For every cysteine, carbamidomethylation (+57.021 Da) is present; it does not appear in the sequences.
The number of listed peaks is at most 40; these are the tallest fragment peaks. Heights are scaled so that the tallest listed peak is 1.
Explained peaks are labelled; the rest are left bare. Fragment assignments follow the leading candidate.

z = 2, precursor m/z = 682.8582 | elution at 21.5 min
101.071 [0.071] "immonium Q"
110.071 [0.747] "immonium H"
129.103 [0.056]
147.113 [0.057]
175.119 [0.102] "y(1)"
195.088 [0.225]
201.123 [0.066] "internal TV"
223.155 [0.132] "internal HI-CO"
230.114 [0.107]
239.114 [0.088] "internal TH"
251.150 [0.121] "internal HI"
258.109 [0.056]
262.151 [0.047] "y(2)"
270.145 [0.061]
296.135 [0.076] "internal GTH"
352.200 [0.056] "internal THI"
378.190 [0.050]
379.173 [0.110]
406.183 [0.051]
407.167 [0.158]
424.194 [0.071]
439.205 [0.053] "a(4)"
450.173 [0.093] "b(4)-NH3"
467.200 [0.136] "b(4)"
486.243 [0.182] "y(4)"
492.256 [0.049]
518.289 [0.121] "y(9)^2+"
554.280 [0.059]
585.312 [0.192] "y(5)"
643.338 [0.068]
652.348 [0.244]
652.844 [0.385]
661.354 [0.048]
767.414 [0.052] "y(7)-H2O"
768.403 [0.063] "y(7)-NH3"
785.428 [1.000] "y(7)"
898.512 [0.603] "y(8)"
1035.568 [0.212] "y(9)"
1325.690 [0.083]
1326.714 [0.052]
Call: (carb)-QGTHITVVSHSR
ID confidence: high, 99%
Mods: carbamylation on the N-terminus | Monoisotopic mass: 1363.6957 Da | Precursor mass error: +4.5 ppm | Order not shown by the fragments: Q1-T3, T6-V7, S9-H10

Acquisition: Sample organism: Homo sapiens. The sample: clinical group: histologically normal; time: adult; material: kidney; extract: basic reversed-phase peptide fractionation; method: basic reversed-phase fractionation, LTQ Orbitrap Velos; fraction: 13. The enzyme used for digestion was trypsin. Fragmented by HCD.